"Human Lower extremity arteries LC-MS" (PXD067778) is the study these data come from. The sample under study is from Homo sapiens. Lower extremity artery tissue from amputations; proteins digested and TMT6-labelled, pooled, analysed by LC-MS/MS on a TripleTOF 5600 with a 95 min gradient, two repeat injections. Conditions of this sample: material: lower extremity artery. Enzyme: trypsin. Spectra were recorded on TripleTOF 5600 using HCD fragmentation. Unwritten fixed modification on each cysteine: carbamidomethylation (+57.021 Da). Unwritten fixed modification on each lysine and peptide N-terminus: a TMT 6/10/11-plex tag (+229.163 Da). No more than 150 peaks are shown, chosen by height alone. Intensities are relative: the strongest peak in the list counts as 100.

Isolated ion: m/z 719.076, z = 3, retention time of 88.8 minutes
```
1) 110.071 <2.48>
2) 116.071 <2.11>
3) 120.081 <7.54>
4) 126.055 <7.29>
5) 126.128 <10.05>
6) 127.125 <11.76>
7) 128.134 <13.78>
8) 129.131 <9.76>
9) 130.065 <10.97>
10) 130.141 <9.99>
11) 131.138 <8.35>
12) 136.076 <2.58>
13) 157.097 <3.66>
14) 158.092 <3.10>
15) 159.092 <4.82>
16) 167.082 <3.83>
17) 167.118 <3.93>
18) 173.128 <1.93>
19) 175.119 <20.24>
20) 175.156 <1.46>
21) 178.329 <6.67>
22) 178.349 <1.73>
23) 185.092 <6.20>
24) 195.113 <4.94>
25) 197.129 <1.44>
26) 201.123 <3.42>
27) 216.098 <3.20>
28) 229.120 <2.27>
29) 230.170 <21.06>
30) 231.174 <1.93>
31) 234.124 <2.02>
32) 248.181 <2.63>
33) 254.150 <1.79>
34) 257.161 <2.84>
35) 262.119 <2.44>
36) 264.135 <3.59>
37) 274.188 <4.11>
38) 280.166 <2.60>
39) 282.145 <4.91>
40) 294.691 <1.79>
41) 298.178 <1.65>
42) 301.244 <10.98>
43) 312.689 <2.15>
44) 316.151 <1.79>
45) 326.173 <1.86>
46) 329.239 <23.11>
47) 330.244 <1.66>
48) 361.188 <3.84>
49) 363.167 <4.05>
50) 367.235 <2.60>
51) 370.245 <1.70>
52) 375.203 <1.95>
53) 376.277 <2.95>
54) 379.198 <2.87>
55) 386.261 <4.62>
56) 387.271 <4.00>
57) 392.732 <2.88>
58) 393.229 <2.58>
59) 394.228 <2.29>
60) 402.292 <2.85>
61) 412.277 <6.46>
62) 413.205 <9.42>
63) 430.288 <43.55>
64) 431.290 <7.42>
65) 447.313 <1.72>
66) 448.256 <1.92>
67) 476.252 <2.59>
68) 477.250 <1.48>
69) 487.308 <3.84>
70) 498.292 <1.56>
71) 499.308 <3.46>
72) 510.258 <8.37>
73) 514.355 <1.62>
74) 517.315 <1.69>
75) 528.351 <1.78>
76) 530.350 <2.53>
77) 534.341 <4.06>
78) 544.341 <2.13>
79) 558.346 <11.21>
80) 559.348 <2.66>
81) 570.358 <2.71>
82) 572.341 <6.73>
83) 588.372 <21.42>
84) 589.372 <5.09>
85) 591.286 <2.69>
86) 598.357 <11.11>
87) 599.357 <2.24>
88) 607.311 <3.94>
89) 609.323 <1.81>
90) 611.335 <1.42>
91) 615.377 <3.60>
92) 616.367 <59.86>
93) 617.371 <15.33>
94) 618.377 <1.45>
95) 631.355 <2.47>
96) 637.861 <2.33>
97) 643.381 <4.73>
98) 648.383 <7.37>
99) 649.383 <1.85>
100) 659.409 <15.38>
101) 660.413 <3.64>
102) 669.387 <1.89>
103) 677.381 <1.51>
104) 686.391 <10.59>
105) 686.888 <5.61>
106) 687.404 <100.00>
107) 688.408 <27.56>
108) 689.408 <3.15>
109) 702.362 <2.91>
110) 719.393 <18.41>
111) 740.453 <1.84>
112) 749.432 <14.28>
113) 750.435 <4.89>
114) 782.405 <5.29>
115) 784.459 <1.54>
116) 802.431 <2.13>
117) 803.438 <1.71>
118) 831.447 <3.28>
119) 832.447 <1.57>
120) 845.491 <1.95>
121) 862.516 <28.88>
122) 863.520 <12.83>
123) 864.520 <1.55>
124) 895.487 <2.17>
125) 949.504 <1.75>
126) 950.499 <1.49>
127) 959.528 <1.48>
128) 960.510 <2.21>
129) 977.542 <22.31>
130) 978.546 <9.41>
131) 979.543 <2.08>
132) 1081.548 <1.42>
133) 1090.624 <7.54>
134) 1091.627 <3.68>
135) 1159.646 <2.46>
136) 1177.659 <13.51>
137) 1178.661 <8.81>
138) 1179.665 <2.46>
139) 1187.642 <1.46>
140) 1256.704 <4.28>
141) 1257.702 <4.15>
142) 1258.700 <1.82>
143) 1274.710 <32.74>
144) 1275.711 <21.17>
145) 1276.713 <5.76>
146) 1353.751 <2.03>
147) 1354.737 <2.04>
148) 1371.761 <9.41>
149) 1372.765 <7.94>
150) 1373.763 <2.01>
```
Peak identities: 120.08: imm(F); 126.13: reporter ion; 127.13: reporter ion; 128.13: reporter ion; 129.13: reporter ion; 130.14: reporter ion; 131.14: reporter ion; 157.10: internal PS-CO; 158.09: y1-NH3; 159.09: imm(W); 167.08: internal PS-H2O; 167.12: internal PP-CO; 173.13: internal SI-CO; 175.12: y1; 185.09: internal PS; 195.11: internal PP; 201.12: internal SI; 216.10: internal TN; 229.12: internal ID; 230.17: intact tag; 231.17: intact tag isotope; 234.12: internal NF-CO; 257.16: y2-NH3; 262.12: internal NF; 264.14: internal PPS-H2O; 274.19: y2; 280.17: internal PSI-H2O; 282.15: internal PPS; 298.18: internal PSI; 301.24: a1; 316.15: internal SID; 329.24: b1; 330.24: b1 isotope; 363.17: internal TNF; 370.25: y3-NH3; 375.20: internal NFL; 379.20: internal PPPS; 387.27: y3; 402.29: a2; 412.28: b2-H2O; 413.21: internal PSID; 430.29: b2; 431.29: b2 isotope; 476.25: internal LTNF; 510.26: internal PPSID; 517.32: y4-NH3; 534.34: y4; 588.37: a3; 589.37: a3 isotope; 598.36: b3-H2O; 599.36: b3-H2O isotope; 607.31: internal PPPSID; 616.37: b3; 617.37: b3 isotope; 618.38: b3 2nd isotope; 631.36: y5-NH3; 637.86: y11++; 648.38: y5; 649.38: y5 isotope; 659.41: a4; 660.41: a4 isotope; 669.39: b4-H2O; 677.38: y12-H2O++; 686.39: y12++; 686.89: y12++ isotope; 687.40: b4; 688.41: b4 isotope; 689.41: b4 2nd isotope; 749.43: y6; 750.44: y6 isotope; 784.46: b5; 845.49: y7-NH3; 862.52: y7; 863.52: y7 isotope; 864.52: y7 2nd isotope; 959.53: y8-H2O; 960.51: y8-NH3; 977.54: y8; 978.55: y8 isotope; 979.54: y8 2nd isotope; 1090.62: y9; 1091.63: y9 isotope; 1159.65: y10-H2O; 1177.66: y10; 1178.66: y10 isotope; 1179.67: y10 2nd isotope; 1256.70: y11-H2O; 1257.70: y11-H2O isotope; 1258.70: y11-H2O 2nd isotope; 1274.71: y11; 1275.71: y11 isotope; 1276.71: y11 2nd isotope; 1353.75: y12-H2O; 1354.74: y12-NH3; 1371.76: y12; 1372.77: y12 isotope; 1373.76: y12 2nd isotope
ID: VTWAPPPSIDLTNFLVR
Conf.: secure, 99%
Also possible: none close
Mods: only the fixed ones | Elemental formula: C99[13C]4H160N23[15N]O26 | Theoretical neutral mass: 2154.2040 Da | Intensity explained: 83% | Bond coverage: 16 of 16 | Organism: Homo sapiens | Observed mass: 2154.206 Da | Order not fixed by the main ion series: none